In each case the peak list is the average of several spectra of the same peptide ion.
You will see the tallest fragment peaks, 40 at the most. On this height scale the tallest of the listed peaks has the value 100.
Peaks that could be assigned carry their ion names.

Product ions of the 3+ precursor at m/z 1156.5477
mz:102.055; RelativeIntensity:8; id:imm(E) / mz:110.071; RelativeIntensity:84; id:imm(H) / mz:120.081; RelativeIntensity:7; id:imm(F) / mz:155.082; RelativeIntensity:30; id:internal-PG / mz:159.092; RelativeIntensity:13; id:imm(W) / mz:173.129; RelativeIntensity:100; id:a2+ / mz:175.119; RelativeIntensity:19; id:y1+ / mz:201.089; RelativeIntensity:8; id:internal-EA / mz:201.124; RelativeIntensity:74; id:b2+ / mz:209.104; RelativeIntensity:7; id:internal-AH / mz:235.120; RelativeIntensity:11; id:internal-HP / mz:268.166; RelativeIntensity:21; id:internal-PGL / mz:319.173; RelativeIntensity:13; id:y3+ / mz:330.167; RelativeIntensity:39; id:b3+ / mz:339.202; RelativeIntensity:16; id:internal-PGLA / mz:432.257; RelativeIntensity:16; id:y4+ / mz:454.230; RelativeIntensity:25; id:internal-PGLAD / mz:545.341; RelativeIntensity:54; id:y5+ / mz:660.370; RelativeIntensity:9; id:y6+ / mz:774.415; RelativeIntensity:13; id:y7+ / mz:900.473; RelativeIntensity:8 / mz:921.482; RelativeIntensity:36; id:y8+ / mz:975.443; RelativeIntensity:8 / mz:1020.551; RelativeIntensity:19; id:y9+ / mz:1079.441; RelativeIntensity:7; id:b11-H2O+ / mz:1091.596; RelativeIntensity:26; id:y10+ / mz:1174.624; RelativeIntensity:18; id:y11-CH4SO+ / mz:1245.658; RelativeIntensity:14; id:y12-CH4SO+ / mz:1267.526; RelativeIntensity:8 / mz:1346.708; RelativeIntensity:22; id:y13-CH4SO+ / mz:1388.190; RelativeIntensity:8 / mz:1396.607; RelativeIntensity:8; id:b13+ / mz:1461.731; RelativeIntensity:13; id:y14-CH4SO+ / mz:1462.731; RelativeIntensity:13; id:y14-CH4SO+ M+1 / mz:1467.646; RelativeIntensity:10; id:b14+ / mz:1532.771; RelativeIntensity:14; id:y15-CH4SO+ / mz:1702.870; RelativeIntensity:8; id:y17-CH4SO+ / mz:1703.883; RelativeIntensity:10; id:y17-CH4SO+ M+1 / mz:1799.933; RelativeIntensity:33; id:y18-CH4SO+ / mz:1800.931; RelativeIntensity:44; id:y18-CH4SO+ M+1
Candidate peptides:
1. SLEANN[Deamidated]GHDGTWIAHPGLADTAM[Oxidation]AVFNDILGSR - likely
2. SLEAN[Deamidated]NGHDGTWIAHPGLADTAM[Oxidation]AVFNDILGSR - unlikely

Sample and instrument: The sample originates from Escherichia coli. Fragmentation was carried out by HCD.